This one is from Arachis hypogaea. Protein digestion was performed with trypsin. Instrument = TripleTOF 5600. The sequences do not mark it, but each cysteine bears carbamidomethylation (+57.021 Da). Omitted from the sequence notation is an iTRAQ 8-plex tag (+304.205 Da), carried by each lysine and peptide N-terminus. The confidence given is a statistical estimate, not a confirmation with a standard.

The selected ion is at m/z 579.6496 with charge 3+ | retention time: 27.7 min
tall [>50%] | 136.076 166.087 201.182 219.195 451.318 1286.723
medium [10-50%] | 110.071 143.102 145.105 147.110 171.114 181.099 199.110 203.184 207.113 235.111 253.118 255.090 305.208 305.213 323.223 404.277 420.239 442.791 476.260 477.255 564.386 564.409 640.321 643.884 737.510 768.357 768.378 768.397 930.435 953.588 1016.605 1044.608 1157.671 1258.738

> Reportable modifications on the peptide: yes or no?
No modifications to list.

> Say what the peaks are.
| m/z | ion |
|---|---|
| 166.087 | y1 |
| 235.111 | y2-H2O |
| 253.118 | y2 |
| 305.213 | whole tag |
| 442.791 | b2++ |
| 643.884 | b5++ |
| 737.510 | b1 |
| 1016.605 | a3 |
| 1044.608 | b3 |
| 1258.738 | a5 |
| 1286.723 | b5 |

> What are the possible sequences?
KFCLEPTSF, very strong

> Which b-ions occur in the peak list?
b1, b2, b3 and b5.

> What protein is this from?
33 kDa subunit of oxygen evolving system of photosystem II (Ahy_A07g031238, A0A445C3D7), residues 338 to 346; number of other genes with the same peptide: 3.

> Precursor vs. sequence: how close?
Theoretical m/z = 579.6549, thus error = -9.1 ppm.